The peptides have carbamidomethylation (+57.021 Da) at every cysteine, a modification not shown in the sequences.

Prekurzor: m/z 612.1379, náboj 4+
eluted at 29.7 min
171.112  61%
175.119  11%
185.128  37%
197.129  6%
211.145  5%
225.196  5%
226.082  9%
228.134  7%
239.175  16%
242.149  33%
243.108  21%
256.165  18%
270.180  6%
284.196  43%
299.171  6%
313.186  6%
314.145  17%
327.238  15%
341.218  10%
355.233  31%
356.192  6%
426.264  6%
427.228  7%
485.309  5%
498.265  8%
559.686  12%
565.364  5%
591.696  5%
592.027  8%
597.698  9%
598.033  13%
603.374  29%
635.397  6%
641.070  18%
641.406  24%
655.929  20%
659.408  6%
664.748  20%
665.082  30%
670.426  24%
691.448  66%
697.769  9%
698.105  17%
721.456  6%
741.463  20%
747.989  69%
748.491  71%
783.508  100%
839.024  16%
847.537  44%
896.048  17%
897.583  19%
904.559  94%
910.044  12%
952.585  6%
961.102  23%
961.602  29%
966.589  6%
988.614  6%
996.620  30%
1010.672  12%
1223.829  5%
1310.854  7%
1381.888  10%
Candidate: VAIAVAINQAIASGK(me2)IK(me2)APVVLSR
Chance of being right: 0.85
Calculated monoisotopic mass: 2444.5206 Da
Precursor mass error: +0.8 ppm
Explained intensity: 88%
Bond coverage: 17 of 23
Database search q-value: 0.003
From protein: Urocanate hydratase (Uroc1, Q8VC12)
Protein's organism: Mus musculus
Order taken from the database: V1-A2, G14-K15, P19-S23
What each peak is: 175.12 is y1; 670.43 is y6; 741.46 is y7; 897.58 is y8; 1010.67 is y9; 1223.83 is y11; 1310.85 is y12; 655.93 is y12++; 1381.89 is y13; 691.45 is y13++; 747.99 is y14++; 783.51 is y15++; 847.54 is y16++; 565.36 is y16+++; 904.56 is y17++; 603.37 is y17+++; 961.10 is y18++; 641.07 is y18+++; 996.62 is y19++; 664.75 is y19+++; 697.77 is y20+++; 721.46 is y21+++; 171.11 is b2; 284.20 is b3; 355.23 is b4; 839.02 is y16-NH3++; 896.05 is y17-NH3++; 952.59 is y18-NH3++; 327.24 is a4; 185.13 is int AI; 197.13 is int PV; 228.13 is int IN; 242.15 is int AVA; 243.11 is int NQ; 256.17 is int AIA; 299.17 is int AIN; 313.19 is int QAI; 314.15 is int NQA; 356.19 is int INQ; 427.23 is int AINQ; 641.41 is y18+++ 13C; 665.08 is y19+++ 13C; 698.11 is y20+++ 13C; 748.49 is y14++ 13C; 961.60 is y18++ 13C

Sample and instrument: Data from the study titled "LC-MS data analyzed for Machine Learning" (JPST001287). The sample derives from Mus musculus. Method study using machine learning to classify true peptide chromatographic peaks versus noise in LC-MS/MS data. Tryptic digests of a single mouse liver were analysed unlabelled for algorithm training and evaluation, and as a 1:1 mixture of light and heavy dimethyl-labelled peptides for a quantitative test. The sample was digested using trypsin. The instrument used was Q Exactive.